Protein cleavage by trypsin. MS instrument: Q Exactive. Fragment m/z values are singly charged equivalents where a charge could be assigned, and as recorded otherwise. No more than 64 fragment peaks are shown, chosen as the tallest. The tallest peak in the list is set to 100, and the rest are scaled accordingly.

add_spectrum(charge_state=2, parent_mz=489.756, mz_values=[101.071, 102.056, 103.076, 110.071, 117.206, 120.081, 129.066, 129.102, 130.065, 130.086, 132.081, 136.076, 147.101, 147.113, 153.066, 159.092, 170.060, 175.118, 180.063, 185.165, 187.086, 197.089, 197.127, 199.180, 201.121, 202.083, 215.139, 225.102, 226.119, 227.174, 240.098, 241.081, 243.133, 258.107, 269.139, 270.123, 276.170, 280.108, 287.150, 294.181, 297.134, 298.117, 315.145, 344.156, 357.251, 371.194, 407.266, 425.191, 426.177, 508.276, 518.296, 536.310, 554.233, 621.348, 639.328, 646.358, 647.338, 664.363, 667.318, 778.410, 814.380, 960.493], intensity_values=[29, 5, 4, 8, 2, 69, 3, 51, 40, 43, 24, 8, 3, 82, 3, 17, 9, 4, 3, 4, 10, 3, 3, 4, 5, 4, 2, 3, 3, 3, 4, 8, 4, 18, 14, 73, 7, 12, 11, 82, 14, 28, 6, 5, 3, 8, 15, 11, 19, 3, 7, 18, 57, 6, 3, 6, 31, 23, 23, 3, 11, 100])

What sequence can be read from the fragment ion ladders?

The precursor m/z of 489.756 at charge 2+ translates to a neutral mass of 977.497 Da.

With water plus a proton (19.018) as the starting point, the y ladder from the C-terminus reads:
y1 147.113: +128.095 = K
y2 294.181: +147.068 = F
y3 407.266: +113.085 = L/I
y4 536.310: +129.044 = E
y5 664.363: +128.053 = Q
Last y ion to MH+: 314.14 = a gap consistent with Q + W

From these steps alone: [314.14 Da]QELFK. Read L as L or I.

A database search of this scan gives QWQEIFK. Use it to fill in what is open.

QW accounts for the 314.14 gap (calc. 314.138).
Total: 977.497 Da calculated, 977.497 Da from the precursor.

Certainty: 99%
Peak assignments: 101.071 a1 | 102.056 imm E | 120.081 imm F | 129.102 y1-18 | 130.086 y1-17 | 147.113 y1 | 159.092 imm W | 215.139 int EI-28 | 240.098 int QE-18 | 243.133 int EI | 258.107 int QE | 276.170 y2-18 | 287.150 a2 | 294.181 y2 | 297.134 b2-18 | 298.117 b2-17 | 315.145 b2 | 371.194 int QEI | 407.266 y3 | 425.191 b3-18 | 426.177 b3-17 | 518.296 y4-18 | 536.310 y4 | 554.233 b4-18 | 646.358 y5-18 | 647.338 y5-17 | 664.363 y5 | 667.318 b5-18 | 814.380 b6-18